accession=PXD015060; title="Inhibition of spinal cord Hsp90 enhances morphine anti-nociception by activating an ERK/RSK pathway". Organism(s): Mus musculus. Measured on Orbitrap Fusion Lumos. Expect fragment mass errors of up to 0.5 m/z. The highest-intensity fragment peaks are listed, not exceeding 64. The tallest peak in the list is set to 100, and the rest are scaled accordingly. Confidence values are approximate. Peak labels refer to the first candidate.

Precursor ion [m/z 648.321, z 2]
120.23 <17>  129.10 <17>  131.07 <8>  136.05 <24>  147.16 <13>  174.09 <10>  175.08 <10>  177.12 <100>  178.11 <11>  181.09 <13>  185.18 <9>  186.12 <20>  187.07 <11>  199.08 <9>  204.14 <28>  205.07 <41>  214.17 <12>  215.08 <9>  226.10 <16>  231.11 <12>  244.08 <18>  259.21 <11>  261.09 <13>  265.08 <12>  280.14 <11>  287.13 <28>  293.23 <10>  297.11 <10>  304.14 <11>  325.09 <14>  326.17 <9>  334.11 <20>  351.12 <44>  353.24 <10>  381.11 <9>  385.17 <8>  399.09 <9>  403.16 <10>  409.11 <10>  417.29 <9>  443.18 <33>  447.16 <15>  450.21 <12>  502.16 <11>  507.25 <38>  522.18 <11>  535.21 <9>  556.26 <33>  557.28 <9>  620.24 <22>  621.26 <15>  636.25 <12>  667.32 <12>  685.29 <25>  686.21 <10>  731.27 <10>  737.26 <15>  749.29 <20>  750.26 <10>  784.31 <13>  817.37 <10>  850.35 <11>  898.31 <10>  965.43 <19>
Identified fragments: y1 +K (147.16); y2 +G (204.14); y3 +M[Oxidation] (351.12); y4 +V (450.21); y5 +G (507.25); y6 +L (620.24); y7 +E (749.29); b2 +GF (205.07); b3 +E (334.11); y1-H2O (129.10); y2-H2O (186.12); a2 (177.12); y7 13C (750.26)
Possible sequences:
1. GFENVELGVM[Oxidation]GK [almost certain, 99%]
PTMs: oxidation on M10 | Formula: C56H90N14O19S | Matched intensity: 37% | Protein match: Protein FAM177A1 (Fam177a1, Q8BR63) | Residues: 33-44